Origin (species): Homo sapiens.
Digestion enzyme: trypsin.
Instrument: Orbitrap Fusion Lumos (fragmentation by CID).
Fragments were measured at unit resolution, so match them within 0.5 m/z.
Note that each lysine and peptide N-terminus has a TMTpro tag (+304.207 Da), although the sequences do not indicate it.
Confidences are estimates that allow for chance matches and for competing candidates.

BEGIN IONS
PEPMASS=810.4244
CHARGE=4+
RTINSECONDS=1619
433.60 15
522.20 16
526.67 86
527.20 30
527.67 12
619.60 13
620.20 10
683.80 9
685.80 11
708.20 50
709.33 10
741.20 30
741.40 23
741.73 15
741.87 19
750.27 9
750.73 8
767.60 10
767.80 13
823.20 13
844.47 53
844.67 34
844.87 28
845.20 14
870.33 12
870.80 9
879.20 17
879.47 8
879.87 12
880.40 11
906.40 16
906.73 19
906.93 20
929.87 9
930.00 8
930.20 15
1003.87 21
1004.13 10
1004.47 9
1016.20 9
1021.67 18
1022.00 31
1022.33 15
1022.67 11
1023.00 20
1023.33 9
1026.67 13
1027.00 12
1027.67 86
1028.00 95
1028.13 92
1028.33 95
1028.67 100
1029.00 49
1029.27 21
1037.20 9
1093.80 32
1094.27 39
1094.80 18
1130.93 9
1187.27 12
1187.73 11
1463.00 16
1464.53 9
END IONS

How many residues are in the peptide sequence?
Its length is 18 residues.

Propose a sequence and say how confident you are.
KEADGEQDEEEKDDGEAK (very strong, 99%)

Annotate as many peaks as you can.
522.20 y2, 526.67 b4 2+, 683.80 b7 2+, 708.20 y4, 709.33 y4 isotope, 741.40 b8 2+, 844.47 b14 3+, 879.87 y10 2+, 906.73 b16 3+, 1094.27 y14 2+, 1187.27 y16 2+